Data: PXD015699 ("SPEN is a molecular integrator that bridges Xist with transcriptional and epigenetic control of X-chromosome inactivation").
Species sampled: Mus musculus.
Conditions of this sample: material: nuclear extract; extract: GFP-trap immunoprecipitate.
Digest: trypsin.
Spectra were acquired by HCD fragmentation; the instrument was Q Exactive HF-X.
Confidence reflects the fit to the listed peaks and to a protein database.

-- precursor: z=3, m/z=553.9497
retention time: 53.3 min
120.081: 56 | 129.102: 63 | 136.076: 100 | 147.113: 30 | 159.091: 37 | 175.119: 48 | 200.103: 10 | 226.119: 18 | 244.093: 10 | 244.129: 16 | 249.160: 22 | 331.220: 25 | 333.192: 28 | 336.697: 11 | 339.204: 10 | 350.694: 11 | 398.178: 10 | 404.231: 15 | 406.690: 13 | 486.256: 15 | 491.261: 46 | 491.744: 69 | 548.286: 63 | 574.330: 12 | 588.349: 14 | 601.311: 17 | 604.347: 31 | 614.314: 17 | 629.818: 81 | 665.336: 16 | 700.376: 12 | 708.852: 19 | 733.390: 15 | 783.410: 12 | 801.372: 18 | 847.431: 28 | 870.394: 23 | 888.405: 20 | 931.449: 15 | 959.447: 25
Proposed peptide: DKLEQAQNELSAWK
Confidence: almost certain
Other possibilities: -
Error: +0.5 ppm | Cleavages seen: 10 of 13 | Neutral mass: 1658.827 Da
Ion assignments:
120.081: 56 "?" | 129.102: 63 "y1-H2O" | 136.076: 100 "?" | 147.113: 30 "y1" | 159.091: 37 "imm W" | 175.119: 48 "?" | 200.103: 10 "?" | 226.119: 18 "b2-H2O" | 244.093: 10 "?" | 244.129: 16 "b2" | 249.160: 22 "?" | 331.220: 25 "?" | 333.192: 28 "y2" | 336.697: 11 "?" | 339.204: 10 "b3-H2O" | 350.694: 11 "?" | 398.178: 10 "?" | 404.231: 15 "y3" | 406.690: 13 "?" | 486.256: 15 "b4" | 491.261: 46 "y4" | 491.744: 69 "?" | 548.286: 63 "?" | 574.330: 12 "?" | 588.349: 14 "?" | 601.311: 17 "?" | 604.347: 31 "y5" | 614.314: 17 "b5" | 629.818: 81 "?" | 665.336: 16 "?" | 700.376: 12 "?" | 708.852: 19 "?" | 733.390: 15 "y6" | 783.410: 12 "?" | 801.372: 18 "?" | 847.431: 28 "y7" | 870.394: 23 "?" | 888.405: 20 "?" | 931.449: 15 "?" | 959.447: 25 "?"